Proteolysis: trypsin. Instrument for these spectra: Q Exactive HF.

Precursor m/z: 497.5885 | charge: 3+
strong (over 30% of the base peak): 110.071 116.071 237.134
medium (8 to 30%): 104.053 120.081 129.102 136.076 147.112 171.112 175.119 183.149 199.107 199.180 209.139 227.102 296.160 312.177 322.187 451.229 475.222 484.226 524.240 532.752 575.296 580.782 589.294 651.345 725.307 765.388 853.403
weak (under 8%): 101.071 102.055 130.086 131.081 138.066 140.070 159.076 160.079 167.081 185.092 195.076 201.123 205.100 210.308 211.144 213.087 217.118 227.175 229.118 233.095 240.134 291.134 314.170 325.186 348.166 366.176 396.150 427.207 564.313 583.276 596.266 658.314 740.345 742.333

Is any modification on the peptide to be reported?
No, there is none to report.

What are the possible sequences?
HVETEEKNPLPTP - 99%

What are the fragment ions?
116.071 [y1+], 217.118 [y2+], 314.170 [y3+], 237.134 [b2+], 366.176 [b3+], 596.266 [b5+], 725.307 [b6+], 853.403 [b7+], 427.207 [b7++], 484.226 [b8++], 532.752 [b9++], 589.294 [b10++], 199.107 [y2-H2O+], 296.160 [y3-H2O+], 348.166 [b3-H2O+], 475.222 [b8-H2O++], 524.240 [b9-NH3++], 580.782 [b10-NH3++], 209.139 [a2+], 183.149 [PL-CO internal], 201.123 [VE-CO internal], 211.144 [PL internal], 229.118 [VE internal], 325.186 [NPL internal], 102.055 [immonium E], 110.071 [immonium H]

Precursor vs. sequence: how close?
We calculate m/z 497.5877, so the error is +1.6 ppm.

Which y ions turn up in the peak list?
y1, y2 and y3.

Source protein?
Microtubule-associated protein futsch-like (LOC116298974, A0A6P8ICI1, Actinia tenebrosa), residues 174 to 186.

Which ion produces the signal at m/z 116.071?
The ion observed at m/z 116.071 is y1+. It represents the last residue (P), charge 1+.